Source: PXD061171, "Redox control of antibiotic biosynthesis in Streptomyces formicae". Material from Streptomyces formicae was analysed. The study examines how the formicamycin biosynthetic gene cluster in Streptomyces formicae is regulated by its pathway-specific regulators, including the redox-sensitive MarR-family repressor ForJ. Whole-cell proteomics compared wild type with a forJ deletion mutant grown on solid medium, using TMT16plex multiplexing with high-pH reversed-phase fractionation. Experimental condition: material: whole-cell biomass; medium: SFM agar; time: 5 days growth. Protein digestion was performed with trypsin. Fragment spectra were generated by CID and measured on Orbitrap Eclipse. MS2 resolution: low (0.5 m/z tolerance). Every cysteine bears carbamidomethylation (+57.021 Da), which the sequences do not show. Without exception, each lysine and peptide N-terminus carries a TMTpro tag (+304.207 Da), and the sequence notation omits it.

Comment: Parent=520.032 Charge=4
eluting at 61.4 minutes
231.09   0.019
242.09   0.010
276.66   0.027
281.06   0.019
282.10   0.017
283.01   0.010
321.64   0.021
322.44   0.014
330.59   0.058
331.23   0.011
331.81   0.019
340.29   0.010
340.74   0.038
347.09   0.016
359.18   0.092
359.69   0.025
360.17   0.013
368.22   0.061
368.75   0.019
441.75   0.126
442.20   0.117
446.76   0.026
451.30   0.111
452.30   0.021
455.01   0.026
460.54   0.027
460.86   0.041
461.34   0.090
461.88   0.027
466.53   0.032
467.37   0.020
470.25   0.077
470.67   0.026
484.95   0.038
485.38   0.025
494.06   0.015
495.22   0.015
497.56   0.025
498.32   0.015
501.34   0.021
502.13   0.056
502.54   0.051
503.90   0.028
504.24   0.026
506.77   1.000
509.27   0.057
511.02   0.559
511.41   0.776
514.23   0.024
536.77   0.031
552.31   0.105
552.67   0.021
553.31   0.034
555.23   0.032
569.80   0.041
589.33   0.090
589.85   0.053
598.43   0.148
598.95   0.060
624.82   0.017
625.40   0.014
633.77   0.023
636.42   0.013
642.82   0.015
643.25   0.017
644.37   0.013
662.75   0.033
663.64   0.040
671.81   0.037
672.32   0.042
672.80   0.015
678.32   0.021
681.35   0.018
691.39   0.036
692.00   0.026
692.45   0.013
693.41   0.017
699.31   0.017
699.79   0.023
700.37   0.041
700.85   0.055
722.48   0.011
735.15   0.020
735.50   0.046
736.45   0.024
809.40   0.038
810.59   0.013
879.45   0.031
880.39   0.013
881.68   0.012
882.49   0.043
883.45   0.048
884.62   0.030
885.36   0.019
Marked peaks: 441.75 = b7(2+), 451.30 = y1, 452.30 = y1 iso1, 461.34 = b8-H2O(2+), 552.31 = y2, 589.33 = y8-H2O(2+), 598.43 = y8(2+), 678.32 = b5, 735.50 = b6, 736.45 = b6 iso1, 882.49 = b7
Candidate: AGGSTGFGSEELQTK
How sure: probable
Theoretical neutral mass: 2076.0984 Da
Share of listed intensity explained: 15%
Bonds covered: 5 of 14
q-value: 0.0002
Protein match: Uncharacterized protein (KY5_6404c, A0A291QIL1)
Organism: Streptomyces formicae
Stretches of unproven order: A1-T5, G8-Q13